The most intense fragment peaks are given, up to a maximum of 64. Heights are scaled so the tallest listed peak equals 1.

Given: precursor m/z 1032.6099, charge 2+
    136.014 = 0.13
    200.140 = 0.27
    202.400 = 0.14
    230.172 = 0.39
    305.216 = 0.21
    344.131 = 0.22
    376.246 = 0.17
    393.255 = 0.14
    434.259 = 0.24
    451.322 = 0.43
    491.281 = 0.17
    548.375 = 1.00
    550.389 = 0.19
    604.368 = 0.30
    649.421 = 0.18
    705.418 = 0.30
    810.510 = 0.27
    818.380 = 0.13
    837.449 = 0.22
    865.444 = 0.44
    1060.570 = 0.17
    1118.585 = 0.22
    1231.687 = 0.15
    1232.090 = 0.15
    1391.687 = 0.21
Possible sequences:
1) (tmtpro)-EGLTC(cam)PVGIALTPK(tmtpro), 99%
Molecular formula: C80[13C]14H160N18[15N]4O26S; Error: +5.2 ppm; Bond coverage: 10 of 13; From protein: E3 ubiquitin-protein ligase TRIM32 (Trim32, Q8CH72); Residues: 616-629; Measured neutral mass: 2063.205 Da; Residues whose order the peaks leave open: P6-G8, A10-L11
Fragment matches:
- y2, 548.375
- b5, 865.444
- y1, 451.322
- b3, 604.368
- b4, 705.418
- b1, 434.259
- b8, 1118.585
- a5, 837.449
- whole tag, 305.216
- y3, 649.421
- b2, 491.281
- b9, 1231.687

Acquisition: Sample: Mus musculus. Protease for the digest: trypsin. Mass spectrometer used: Orbitrap Fusion Lumos.